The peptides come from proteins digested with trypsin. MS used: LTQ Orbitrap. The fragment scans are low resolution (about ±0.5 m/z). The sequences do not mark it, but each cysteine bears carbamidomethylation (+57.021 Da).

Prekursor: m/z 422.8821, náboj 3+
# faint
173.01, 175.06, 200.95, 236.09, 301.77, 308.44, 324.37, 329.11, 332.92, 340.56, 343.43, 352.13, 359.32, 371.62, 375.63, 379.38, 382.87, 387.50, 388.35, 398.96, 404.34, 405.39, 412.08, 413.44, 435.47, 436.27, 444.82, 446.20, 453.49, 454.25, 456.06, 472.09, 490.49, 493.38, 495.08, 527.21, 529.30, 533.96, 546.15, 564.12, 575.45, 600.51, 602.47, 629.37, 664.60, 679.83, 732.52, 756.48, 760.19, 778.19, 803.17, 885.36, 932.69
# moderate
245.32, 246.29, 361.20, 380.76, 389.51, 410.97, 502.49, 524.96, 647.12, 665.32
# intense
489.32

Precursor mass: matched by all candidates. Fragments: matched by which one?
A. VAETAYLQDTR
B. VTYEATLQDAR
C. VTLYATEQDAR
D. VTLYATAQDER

B. b and y ion matches: 2 for A, 15 for B, 8 for C and 3 for D.

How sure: 0.99
What each peak is: y1+ at 175.06 | y4++ at 245.32 | y2+ at 246.29 | y5++ at 301.77 | y6++ at 352.13 | y3+ at 361.20 | b7-H2O++ at 380.76 | b7++ at 389.51 | y4+ at 489.32 | y4+ iso1 at 490.49 | b4+ at 493.38 | b9-H2O++ at 502.49 | y9-H2O++ at 524.96 | y9++ at 533.96 | b5+ at 564.12 | y10-H2O++ at 575.45 | y5+ at 602.47 | b6+ at 665.32